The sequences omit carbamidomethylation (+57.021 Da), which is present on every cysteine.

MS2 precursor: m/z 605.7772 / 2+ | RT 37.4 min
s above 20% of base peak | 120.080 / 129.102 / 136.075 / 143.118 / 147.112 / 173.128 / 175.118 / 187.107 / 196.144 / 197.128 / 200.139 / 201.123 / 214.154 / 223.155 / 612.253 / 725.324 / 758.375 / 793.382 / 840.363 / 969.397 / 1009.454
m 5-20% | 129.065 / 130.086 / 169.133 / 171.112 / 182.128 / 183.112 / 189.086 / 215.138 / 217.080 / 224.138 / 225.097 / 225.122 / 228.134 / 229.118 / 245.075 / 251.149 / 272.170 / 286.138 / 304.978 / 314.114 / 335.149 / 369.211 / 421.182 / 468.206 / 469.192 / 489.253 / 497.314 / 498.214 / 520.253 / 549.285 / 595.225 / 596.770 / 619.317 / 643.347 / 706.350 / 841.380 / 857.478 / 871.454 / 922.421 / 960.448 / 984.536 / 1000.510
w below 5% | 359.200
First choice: QLEDLNYCR
Conf.: very strong, 99%
Modifications: only the fixed ones
Elemental formula: C50H79N15O18S
Calculated mass: 1209.5448 Da
Precursor error: -4.1 ppm
Cleavages seen: 6 of 8
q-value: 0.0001
Protein: Nuclear pore complex protein Nup88 (Nup88, Q8CEC0)
Organism: Mus musculus
Explained peaks:
- y1, 175.118
- y2, 335.149
- y3, 498.214
- y4, 612.253
- y6, 840.363
- y7, 969.397
- y4-NH3, 595.225
- b2-H2O, 224.138
- b2-NH3, 225.122
- b4-H2O, 468.206
- b4-NH3, 469.192
- a2, 214.154
- prec-H2O^2, 596.770
- immonium Y, 136.075

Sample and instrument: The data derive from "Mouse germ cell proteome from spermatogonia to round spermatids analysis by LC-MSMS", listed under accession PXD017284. Species of origin: Mus musculus. Sample details: material: male germ cells; fraction: fraction 1. The digest was prepared with trypsin. The spectra come from Q Exactive HF, and fragmentation was by HCD.